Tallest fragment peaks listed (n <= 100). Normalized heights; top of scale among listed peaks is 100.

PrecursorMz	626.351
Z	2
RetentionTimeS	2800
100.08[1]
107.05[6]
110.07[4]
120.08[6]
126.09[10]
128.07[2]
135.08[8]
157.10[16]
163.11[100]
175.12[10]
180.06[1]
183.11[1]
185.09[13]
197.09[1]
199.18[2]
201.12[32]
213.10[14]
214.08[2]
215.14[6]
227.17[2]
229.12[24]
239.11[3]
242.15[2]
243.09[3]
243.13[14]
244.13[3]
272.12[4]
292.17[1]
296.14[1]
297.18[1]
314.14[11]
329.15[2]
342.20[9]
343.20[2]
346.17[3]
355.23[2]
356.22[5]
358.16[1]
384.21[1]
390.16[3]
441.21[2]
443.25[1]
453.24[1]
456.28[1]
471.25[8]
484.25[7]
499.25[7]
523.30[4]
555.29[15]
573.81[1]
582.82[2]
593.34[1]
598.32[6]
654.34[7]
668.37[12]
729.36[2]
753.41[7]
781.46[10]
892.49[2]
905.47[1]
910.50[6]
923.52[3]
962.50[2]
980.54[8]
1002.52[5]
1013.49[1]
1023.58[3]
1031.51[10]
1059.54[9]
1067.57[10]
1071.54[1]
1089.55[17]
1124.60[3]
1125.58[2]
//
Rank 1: DILELLAK(ac)THG
Reliability: confident, 99%
PTMs: acetylation on K8 | Elemental formula: C56H94N14O18 | Monoisotopic mass: 1250.6871 Da | Explained intensity: 35% | Backbone bonds with an ion: 8 of 10 | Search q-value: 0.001 | Taxon: Streptomyces coelicolor | Neutral mass: 1250.687 Da | Residues whose order the peaks leave open: D1-I2, H10-G11
Identified fragments: imm. H (110.07), imm. K(ac)-NH3 (126.09), a2 (201.12), y2 (213.10), b2 (229.12), y3-H2O (296.14), y3 (314.14), b3 (342.20), int(LAK(ac)) (355.23), int(ILE) (356.22), a4 (443.25), b4-H2O (453.24), int(LAK(ac)T) (456.28), b4 (471.25), y4 (484.25), y5 (555.29), y6 (668.37), y7 (781.46), y8-H2O (892.49), y8 (910.50), y9 (1023.58)

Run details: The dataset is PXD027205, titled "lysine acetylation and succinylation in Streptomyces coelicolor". The sample derives from Streptomyces coelicolor. The sample: strain: M145; material: mycelium cells; medium: TSB with 50 mM glucose; time: log phase, 2 days. Proteolysis was carried out with trypsin. These are HCD spectra acquired on Q Exactive HF-X.